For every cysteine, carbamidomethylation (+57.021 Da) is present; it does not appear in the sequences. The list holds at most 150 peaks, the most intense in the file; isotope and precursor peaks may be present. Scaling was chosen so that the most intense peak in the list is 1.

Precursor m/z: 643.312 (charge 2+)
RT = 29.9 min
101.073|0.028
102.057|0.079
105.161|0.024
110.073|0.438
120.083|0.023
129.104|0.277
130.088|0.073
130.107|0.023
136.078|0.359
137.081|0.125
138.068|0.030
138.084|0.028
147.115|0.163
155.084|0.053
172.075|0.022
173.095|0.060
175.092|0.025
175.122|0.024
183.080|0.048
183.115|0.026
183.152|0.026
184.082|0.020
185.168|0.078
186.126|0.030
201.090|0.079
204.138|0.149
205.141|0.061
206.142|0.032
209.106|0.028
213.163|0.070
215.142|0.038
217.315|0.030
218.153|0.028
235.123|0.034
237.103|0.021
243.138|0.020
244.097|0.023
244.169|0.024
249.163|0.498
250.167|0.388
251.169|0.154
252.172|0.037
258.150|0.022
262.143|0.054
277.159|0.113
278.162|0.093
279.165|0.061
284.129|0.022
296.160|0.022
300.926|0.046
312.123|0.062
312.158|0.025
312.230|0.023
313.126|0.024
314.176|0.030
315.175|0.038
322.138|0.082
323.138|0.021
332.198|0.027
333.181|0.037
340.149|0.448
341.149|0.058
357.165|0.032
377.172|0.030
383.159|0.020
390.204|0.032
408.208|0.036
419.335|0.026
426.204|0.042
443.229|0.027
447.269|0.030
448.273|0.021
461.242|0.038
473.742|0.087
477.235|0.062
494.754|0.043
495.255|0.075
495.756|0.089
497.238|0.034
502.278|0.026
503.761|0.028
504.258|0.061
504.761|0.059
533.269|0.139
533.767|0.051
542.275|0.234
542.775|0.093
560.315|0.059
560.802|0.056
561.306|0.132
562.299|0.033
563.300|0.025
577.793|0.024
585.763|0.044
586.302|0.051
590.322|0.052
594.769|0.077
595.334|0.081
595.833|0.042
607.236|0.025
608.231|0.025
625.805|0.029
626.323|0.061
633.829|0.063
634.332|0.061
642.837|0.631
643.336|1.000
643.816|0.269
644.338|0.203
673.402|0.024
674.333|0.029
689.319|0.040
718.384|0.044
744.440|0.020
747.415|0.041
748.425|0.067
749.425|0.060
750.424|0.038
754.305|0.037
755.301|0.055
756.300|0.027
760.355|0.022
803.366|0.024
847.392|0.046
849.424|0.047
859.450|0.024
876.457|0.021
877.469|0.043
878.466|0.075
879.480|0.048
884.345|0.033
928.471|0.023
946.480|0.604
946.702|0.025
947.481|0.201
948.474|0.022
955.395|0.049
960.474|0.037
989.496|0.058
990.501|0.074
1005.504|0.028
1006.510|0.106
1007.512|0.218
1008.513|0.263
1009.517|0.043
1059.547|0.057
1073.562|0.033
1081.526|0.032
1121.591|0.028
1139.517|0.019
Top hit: MAHPMQLSGGEK - almost certain
Monoisotopic mass: 1284.5955 Da; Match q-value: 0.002; Measured neutral mass: 1284.609 Da; Order not fixed by the main ion series: G10-E11
Identified fragments: [(101.07, "immonium Q"), (102.06, "immonium E"), (110.07, "immonium H"), (129.10, "y1-H2O"), (130.09, "y1-NH3"), (130.11, "y1-H2O 13C"), (147.12, "y1"), (175.09, "a2"), (244.10, "int(GGE)"), (258.15, "y2-H2O"), (322.14, "b3-H2O"), (323.14, "b3-H2O 13C"), (333.18, "y3"), (340.15, "b3"), (341.15, "b3 13C"), (357.17, "int(PMQ)"), (390.20, "y4"), (473.74, "y9++"), (477.24, "y5"), (533.27, "y10-H2O++"), (533.77, "y10-H2O++ 13C"), (542.28, "y10++"), (542.78, "y10++ 13C"), (577.79, "y11++"), (590.32, "y6"), (718.38, "y7"), (849.42, "y8"), (928.47, "y9-H2O"), (946.48, "y9"), (947.48, "y9 13C"), (1139.52, "b11")]

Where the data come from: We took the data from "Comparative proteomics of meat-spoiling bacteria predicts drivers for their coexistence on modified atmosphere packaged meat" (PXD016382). Sample conditions: material: bacterial cells; medium: meat simulation medium; time: exponential growth phase. Digest: trypsin. Setup: Q Exactive HF-X, HCD.